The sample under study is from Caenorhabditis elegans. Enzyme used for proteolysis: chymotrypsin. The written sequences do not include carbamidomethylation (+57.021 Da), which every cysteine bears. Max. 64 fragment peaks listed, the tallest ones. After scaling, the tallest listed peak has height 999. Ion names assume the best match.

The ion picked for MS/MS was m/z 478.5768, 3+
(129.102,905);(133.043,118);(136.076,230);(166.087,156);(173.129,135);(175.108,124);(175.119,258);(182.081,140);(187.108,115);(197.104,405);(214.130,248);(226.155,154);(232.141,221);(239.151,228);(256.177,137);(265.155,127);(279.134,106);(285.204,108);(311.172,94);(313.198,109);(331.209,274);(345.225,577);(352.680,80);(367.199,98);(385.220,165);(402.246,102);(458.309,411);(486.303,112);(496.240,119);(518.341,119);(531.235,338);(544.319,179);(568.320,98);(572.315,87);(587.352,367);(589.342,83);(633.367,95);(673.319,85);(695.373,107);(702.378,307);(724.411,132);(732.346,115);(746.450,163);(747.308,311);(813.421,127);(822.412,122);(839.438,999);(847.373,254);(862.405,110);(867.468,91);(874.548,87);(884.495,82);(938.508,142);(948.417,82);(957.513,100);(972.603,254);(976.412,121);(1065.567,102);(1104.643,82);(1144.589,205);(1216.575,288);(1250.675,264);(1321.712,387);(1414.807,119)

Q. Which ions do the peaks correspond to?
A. 175.119 [y(1)+ +R] | 232.141 [y(2)+ +G] | 345.225 [y(3)+ +I] | 458.309 [y(4)+ +I] | 587.352 [y(5)+ +E] | 702.378 [y(6)+ +D] | 862.405 [y(7)+ +C] | 572.315 [b(5)+] | 732.346 [b(6)+ +C] | 847.373 [b(7)+ +D] | 976.412 [b(8)+ +E] | 214.130 [y(2)-H2O+] | 544.319 [a(5)+] | 948.417 [a(8)+] | 133.043 [C(cam) immonium]

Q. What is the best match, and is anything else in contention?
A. DRKTACDEIIGR
Estimated confidence: high
Alternatives: none close

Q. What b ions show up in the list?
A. b5, b6, b7 and b8.

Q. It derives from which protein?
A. Delta(9)-fatty-acid desaturase fat-6 (fat-6, G5EGN2), residues 312 to 323.

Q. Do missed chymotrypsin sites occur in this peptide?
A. No, none.

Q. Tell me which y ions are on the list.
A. y1, y2, y3, y4, y5, y6 and y7.